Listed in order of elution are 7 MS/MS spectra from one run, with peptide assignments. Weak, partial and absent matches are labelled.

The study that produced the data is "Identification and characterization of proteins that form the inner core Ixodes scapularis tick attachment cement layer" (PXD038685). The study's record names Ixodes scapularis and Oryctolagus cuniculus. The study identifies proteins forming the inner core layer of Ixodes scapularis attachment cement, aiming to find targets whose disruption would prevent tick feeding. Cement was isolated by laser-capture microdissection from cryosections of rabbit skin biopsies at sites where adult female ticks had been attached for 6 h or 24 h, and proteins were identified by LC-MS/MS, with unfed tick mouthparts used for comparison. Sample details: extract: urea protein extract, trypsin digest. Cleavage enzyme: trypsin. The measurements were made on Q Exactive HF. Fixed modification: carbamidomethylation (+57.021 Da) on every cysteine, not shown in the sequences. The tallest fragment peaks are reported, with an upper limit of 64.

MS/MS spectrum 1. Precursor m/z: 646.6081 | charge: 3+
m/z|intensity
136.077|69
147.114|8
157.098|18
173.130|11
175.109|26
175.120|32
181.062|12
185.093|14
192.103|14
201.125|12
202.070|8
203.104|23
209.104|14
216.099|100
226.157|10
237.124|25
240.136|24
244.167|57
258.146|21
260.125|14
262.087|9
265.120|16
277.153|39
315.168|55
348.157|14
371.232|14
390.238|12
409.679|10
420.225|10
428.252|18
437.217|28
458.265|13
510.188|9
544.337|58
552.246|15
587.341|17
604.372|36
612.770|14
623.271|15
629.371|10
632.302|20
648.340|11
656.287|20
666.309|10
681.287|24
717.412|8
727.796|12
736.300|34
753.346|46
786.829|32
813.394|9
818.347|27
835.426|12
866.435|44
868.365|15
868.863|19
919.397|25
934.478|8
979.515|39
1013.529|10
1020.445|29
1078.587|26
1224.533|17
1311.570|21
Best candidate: TTYTCSGFTTHEDFDR, probability 99%
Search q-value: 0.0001
Labelled peaks: immonium Y (136.077), y12++ (736.300), y13++ (786.829), y1 (175.120), y8 (1020.445), y3 (437.217), y6 (818.347), a2 (175.109), y7 (919.397), y5 (681.287), b2 (203.104), y11 (1311.570), y11++ (656.287), y14++ isotope (868.863), y10 (1224.533), y14++ (868.365), y4 (552.246), b2-H2O (185.093), y10++ (612.770), b3-H2O (348.157), y12-NH3++ (727.796), y6++ (409.679)
Another precursor seems to contribute: SQVILSSGYDPK/2 at m/z 647.34, with y1 (147.114), b2 (216.099), y2 (244.167), b3 (315.168), b4 (428.252), y7 (753.346), y8 (866.435), y9 (979.515), y10 (1078.587)

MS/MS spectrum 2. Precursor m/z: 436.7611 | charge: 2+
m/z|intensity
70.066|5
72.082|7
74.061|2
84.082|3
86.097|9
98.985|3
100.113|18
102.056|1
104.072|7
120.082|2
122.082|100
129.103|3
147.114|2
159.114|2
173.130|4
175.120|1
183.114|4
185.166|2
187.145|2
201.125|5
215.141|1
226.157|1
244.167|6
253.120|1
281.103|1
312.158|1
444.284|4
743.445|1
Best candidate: EVTVSLPK, probability 90%
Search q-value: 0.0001
Labelled peaks: immonium L/I (86.097), immonium V (72.082), y2 (244.167), a2 (201.125), immonium P (70.066), y4 (444.284), y1-H2O (129.103), immonium K-NH3 (84.082), immonium T (74.061), y1 (147.114), y2-H2O (226.157), a1 (102.056), b3-H2O (312.158)

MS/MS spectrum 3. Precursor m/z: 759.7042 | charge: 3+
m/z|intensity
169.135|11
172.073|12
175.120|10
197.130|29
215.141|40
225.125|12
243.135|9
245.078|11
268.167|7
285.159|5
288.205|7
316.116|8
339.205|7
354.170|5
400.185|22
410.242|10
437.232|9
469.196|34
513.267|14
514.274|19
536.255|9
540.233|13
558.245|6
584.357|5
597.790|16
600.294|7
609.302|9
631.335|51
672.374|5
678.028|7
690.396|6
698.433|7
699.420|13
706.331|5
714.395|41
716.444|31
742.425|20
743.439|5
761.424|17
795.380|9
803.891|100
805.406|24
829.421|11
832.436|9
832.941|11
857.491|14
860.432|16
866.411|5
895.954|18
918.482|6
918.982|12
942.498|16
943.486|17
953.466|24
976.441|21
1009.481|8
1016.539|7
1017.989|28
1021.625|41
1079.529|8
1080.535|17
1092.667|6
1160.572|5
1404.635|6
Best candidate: EIEDALPVTDREYDHVYGR, probability 90%
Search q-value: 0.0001
Labelled peaks: y13++ (803.891), y5 (631.335), a2 (215.141), b4-H2O (469.196), int PV (197.130), y17++ (1017.989), y16++ (953.466), y15++ (895.954), y14++ (860.432), y9++ (597.790), b5-H2O (540.233), b2-H2O (225.125), int ED (245.078), int PV-CO (169.135), y1 (175.120), b2 (243.135), y13-NH3++ (795.380), int EDA (316.116), y17-NH3++ (1009.481), b5 (558.245), b3-H2O (354.170)

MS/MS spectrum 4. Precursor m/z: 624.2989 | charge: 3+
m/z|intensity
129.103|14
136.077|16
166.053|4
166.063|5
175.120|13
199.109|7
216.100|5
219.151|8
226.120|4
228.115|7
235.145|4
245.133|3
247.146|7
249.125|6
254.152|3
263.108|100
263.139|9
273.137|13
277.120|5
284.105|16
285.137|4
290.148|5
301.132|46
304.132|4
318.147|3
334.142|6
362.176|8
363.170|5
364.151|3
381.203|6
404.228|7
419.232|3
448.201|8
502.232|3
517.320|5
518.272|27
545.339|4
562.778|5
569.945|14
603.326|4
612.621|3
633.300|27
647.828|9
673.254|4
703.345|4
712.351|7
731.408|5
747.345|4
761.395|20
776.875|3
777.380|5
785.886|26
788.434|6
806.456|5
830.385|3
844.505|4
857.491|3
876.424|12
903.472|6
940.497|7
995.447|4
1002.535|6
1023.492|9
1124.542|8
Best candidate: YHFEGLTFDKDGNTAR, probability 99%
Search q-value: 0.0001
Labelled peaks: b2 (301.132), y5 (518.272), y6 (633.300), y14++ (785.886), y7 (761.395), immonium Y (136.077), y15+++ (569.945), a2 (273.137), y1 (175.120), y8 (876.424), y12++ (647.828), y9 (1023.492), y10 (1124.542), b3 (448.201), y13++ (712.351), int FEG (334.142), y7++ (381.203), int TF (249.125), y10++ (562.778), int NT (216.100), int FE (277.120), y14-H2O++ isotope (777.380), y13-H2O++ (703.345), b6 (747.345), int HF (285.137), int TFD (364.151), b7-H2O (830.385), y14-H2O++ (776.875), int GLTF (419.232)

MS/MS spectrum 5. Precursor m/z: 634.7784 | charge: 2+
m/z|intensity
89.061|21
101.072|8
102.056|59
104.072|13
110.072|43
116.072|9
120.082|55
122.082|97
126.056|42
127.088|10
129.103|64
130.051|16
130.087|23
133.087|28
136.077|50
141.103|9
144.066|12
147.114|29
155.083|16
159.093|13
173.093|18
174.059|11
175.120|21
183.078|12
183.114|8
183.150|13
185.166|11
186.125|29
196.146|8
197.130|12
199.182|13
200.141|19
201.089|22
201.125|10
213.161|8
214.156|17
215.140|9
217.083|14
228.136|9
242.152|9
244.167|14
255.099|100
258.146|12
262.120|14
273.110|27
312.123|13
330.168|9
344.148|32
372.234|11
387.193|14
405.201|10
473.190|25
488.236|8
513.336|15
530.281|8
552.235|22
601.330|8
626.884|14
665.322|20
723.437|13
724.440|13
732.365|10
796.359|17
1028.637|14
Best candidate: [Acetyl]-TEAEMLM[Oxidation]EEK, probability 99%
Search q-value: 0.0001
Labelled peaks: b2-H2O (255.099), y1-H2O (129.103), immonium E (102.056), b3 (344.148), y1 (147.114), b2 (273.110), b4 (473.190), y1-NH3 (130.087), y4 (552.235), y5 (665.322), y6 (796.359), y3-H2O (387.193), b1 (144.066), y2-H2O (258.146), y3 (405.201), y6-CH4SO (732.365), a1 (116.072), y4-CH4SO (488.236)

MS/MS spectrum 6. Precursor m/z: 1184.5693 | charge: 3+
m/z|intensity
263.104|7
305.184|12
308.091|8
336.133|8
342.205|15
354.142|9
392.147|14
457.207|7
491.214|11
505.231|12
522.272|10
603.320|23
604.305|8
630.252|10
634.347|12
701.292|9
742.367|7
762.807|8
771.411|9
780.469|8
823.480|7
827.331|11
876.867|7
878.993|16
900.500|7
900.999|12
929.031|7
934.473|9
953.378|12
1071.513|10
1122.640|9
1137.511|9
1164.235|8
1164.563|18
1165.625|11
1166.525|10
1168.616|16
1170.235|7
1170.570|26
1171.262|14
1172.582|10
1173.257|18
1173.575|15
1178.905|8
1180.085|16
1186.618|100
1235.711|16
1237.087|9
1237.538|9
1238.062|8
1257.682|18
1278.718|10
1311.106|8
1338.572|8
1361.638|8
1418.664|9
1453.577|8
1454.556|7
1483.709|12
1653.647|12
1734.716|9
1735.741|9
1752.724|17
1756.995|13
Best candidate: IIDFEVDTFNGEHVHLSDHQFHYHSTDALK, probability 60%
Labelled peaks: y20-H2O++ (1170.570), b3 (342.205), y12 (1483.709), y6 (634.347), y9 (1071.513), y7 (771.411), y8 (934.473), precursor-NH3+++ (1178.905), y12++ (742.367)

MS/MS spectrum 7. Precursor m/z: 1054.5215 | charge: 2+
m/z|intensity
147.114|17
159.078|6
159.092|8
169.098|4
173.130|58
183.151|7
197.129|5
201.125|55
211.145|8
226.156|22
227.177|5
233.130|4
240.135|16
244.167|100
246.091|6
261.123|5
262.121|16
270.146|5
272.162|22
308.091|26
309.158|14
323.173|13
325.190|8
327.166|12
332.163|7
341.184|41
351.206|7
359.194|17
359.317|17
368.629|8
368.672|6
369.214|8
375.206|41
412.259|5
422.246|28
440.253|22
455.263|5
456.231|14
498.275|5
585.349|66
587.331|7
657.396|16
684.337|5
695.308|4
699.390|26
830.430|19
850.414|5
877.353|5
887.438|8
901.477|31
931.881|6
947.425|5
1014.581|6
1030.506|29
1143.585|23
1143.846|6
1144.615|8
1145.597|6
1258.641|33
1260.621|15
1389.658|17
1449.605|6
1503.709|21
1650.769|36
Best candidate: SIASVFNMDLEAMNPIMPK, probability 99%
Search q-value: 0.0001
Labelled peaks: y2 (244.167), y5 (585.349), a2 (173.130), b2 (201.125), y3 (375.206), b4-H2O (341.184), y14 (1650.769), y11 (1258.641), y8 (901.477), y9 (1030.506), y6 (699.390), y10 (1143.585), b3 (272.162), b5-H2O (440.253), y2-H2O (226.156), y13 (1503.709), y7 (830.430), y12 (1389.658), b4 (359.194), y1 (147.114), int FN (262.121), b12-H2O (1260.621), int MNPI (456.231), int NPI (325.190), int PI (211.145), b6-H2O (587.331), int PI-CO (183.151), int AS (159.078), int NM (246.091), b9-H2O (947.425), b8 (850.414)